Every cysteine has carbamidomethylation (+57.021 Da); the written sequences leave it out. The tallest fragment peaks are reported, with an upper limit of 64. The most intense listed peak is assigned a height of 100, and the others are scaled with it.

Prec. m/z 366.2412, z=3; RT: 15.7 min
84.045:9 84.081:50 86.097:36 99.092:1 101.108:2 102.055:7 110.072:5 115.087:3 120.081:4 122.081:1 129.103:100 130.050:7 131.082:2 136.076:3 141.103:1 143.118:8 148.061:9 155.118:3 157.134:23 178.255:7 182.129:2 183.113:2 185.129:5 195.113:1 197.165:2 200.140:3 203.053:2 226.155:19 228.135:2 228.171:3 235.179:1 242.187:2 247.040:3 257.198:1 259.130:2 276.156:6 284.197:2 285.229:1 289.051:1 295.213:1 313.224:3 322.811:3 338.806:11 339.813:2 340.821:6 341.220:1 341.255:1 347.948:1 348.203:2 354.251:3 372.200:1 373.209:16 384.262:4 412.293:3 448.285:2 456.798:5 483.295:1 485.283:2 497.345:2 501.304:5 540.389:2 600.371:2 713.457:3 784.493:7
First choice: AIKALVKPKE
Certainty: high
Mods: none; Calculated monoisotopic mass: 1095.7016 Da; Precursor mass error: +0.2 ppm; Bonds covered: 8 of 9; Protein match: Large ribosomal subunit protein eL29 (RPL29, P47914); Observed mass: 1095.702 Da; Order not shown by the fragments: A1-I2
Explained peaks:
ion	m/z
Imm-K-NH3	84.081
Imm-L/I	86.097
a2	157.134
y3	373.209
y1	148.061
Imm-E-H2O	84.045
Imm-E	102.055
y7	784.493
y1-H2O	130.050
y2	276.156
b2	185.129
y4	501.304
y8²⁺	456.798
b4	384.262
y6	713.457
internal-KALV	412.293
b3	313.224
internal-KPK	354.251
internal-ALV	284.197
y8-NH3²⁺	448.285
b5	497.345
y5	600.371
Imm-K	101.108
y2-NH3	259.130
a3	285.229
y4-H2O	483.295
b3-H2O	295.213
internal-LVK	341.255

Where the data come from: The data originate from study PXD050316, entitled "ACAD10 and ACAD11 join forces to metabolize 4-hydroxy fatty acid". The analysed material came from Homo sapiens. Digestion protease: Glu-C. The spectra come from Orbitrap Fusion Lumos, and fragmentation was by HCD.